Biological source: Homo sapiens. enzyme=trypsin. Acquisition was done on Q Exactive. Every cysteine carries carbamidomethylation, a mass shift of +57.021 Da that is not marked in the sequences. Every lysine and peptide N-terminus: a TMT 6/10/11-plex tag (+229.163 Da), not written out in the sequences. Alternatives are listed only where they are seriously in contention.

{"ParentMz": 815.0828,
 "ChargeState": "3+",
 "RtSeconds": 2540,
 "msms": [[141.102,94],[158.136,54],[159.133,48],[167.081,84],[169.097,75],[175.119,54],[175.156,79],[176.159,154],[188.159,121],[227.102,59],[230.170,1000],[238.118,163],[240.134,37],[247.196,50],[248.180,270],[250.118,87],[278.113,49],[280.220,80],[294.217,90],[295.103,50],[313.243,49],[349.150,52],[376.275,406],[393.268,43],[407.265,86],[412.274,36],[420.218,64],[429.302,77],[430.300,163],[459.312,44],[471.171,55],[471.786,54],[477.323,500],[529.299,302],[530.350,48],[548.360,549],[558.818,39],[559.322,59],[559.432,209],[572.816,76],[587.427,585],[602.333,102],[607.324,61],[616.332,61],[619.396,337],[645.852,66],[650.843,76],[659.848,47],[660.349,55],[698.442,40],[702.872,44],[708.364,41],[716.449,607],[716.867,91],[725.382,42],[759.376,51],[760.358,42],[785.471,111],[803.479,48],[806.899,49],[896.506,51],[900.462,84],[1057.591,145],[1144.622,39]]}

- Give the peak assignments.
  141.10	internal PA-CO
169.10	internal PA
227.10	internal PE
230.17	tag ion
240.13	internal PAA
294.22	b1^2
376.28	y1
407.27	b3^2
459.31	y2-H2O
471.17	internal PEED
471.79	b4^2
477.32	y2
529.30	b5^2
530.35	y3-H2O
548.36	y3
559.43	a1
572.82	b6^2
587.43	b1
607.32	b7-H2O^2
616.33	b7^2
619.40	y4
650.84	b8-H2O^2
659.85	b8^2
660.35	b8^2 isotope
698.44	y5-H2O
716.45	y5
716.87	b9^2
785.47	y6-H3PO4
1057.59	b5
1144.62	b6

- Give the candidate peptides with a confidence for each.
  KPEEDSSSNQS[Phospho]PAATK, probability 90% / KPEEDSS[Phospho]SNQSPAATK, probability 5% / KPEEDSSS[Phospho]NQSPAATK, probability 5%
The peaks do not settle the modification site.

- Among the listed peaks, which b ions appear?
  b1, b3, b4, b5, b6, b7, b8 and b9.